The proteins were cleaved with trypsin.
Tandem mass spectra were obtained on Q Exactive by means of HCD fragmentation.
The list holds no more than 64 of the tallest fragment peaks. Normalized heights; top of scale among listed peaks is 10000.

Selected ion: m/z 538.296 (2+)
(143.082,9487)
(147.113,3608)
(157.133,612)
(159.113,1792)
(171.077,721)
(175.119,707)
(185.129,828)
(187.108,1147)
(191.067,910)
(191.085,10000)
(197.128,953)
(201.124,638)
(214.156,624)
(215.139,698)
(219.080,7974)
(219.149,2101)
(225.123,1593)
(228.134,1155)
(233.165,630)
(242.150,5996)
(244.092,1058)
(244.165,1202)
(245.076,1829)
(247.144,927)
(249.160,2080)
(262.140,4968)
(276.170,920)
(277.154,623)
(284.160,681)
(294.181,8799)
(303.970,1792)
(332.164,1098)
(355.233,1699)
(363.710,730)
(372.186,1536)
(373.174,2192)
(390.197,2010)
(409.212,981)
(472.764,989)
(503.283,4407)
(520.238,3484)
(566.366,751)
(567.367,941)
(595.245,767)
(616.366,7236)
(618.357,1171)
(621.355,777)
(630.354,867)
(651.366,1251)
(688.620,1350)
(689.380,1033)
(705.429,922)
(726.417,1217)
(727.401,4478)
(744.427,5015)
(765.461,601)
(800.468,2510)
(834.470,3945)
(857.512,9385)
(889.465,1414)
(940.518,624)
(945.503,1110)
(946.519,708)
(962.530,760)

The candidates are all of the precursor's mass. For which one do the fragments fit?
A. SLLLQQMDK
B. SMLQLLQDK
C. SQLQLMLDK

B: SMLQLLQDK. How many b and y ions does each candidate match? 3 for A, 9 for B and 2 for C.

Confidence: 99%
What each peak is:
191.085: a2+
857.512: y7+
219.080: b2+
616.366: y5+
242.150: internal LQ
744.427: y6+
262.140: y2+
727.401: y6-NH3+
503.283: y4+
147.113: y1+
373.174: y3-NH3+
390.197: y3+
355.233: internal LQL
372.186: y3-H2O+
726.417: y6-H2O+
332.164: b3+
244.092: internal QD
363.710: y6-H2O++
214.156: internal LQ-CO